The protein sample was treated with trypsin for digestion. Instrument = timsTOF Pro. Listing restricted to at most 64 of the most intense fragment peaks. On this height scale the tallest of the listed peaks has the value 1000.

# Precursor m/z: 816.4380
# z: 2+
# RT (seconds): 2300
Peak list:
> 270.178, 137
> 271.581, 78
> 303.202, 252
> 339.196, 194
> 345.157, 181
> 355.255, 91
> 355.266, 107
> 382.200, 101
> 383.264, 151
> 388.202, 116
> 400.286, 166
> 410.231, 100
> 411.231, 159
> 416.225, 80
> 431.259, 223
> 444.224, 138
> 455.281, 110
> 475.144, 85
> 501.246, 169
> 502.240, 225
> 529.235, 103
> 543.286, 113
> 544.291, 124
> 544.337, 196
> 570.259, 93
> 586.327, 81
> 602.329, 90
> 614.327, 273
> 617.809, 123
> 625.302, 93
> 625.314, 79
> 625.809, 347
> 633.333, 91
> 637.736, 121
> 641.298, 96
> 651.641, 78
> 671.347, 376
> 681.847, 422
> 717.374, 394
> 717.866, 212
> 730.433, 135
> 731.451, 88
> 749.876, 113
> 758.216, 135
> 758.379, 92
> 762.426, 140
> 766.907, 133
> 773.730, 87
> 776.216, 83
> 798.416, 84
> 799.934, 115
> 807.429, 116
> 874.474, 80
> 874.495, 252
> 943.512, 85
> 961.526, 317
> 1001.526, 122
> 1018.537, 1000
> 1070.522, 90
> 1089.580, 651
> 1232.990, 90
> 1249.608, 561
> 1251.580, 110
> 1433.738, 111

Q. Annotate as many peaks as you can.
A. 303.202 = y3 +GVK | 431.259 = y4 +Q | 544.337 = y5 +L | 730.433 = y7 +SV | 874.495 = y9 +GS | 961.526 = y10 +S | 1018.537 = y11 +G | 1089.580 = y12 +A | 1249.608 = y13 +C[Carbamidomethyl] | 625.314 = y13 2+ | 681.847 = y14 2+ +L | 1433.738 = y15 +A | 717.374 = y15 2+ | 766.907 = y16 2+ +V | 270.178 = b3 +VVA | 383.264 = b4 +L | 543.286 = b5 +C[Carbamidomethyl] | 614.327 = b6 +A | 671.347 = b7 +G | 758.379 = b8 +S | 943.512 = y10-H2O | 1001.526 = y11-NH3 | 1070.522 = b12-H2O | 355.266 = a4 | 807.429 = precursor-H2O 2+ | 345.157 = internal ALC[Carbamidomethyl] | 444.224 = internal VALC[Carbamidomethyl]

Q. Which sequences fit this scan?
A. VVALC[Carbamidomethyl]AGSGSSVLQGVK
Posterior probability: 99%

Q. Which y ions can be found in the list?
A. y3, y4, y5, y7, y9, y10, y11, y12, y13, y14, y15 and y16.

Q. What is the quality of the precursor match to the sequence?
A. Expected m/z 816.4429; deviation -6.0 ppm.